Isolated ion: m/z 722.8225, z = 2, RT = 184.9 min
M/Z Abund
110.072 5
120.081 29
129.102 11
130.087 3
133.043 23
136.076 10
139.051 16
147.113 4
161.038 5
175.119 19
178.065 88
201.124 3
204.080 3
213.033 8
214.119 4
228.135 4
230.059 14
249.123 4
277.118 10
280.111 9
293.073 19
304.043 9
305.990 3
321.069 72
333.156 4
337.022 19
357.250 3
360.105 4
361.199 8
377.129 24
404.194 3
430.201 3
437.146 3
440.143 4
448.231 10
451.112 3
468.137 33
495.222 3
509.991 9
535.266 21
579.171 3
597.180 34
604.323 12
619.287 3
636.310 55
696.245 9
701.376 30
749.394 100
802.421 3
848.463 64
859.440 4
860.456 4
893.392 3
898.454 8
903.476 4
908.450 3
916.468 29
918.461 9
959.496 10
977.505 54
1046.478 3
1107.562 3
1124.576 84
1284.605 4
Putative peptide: C(+57.02)C(+57.02)FEVLTSSWR [very high]
Modified residues: carbamidomethylation on C1 and carbamidomethylation on C2
Explained intensity: 63%
Protein: Midasin (MDN1, Q9NU22)
Location: 3069-3079
Taxon: Homo sapiens
Observed mass: 1443.630 Da
Peak assignments:
  120.081 Imm-F
  133.043 a1
  175.119 y1
  249.123 internal FE-CO
  277.118 internal FE
  293.073 a2
  321.069 b2
  361.199 y2
  437.146 internal C(+57.02)FE
  440.143 a3
  448.231 y3
  468.137 b3
  535.266 y4
  579.171 b4-H2O
  597.180 b4
  619.287 y5-NH3
  636.310 y5
  696.245 b5
  749.394 y6
  848.463 y7
  959.496 y8-H2O
  977.505 y8
  1124.576 y9
  1284.605 y10

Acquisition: Biological source: Homo sapiens. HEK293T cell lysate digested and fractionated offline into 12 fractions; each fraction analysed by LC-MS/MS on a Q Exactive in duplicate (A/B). Experimental condition: strain: HEK293T; material: cells; method: Q Exactive, data-dependent MS/MS. The digest was prepared with trypsin. How were the ions fragmented? By HCD.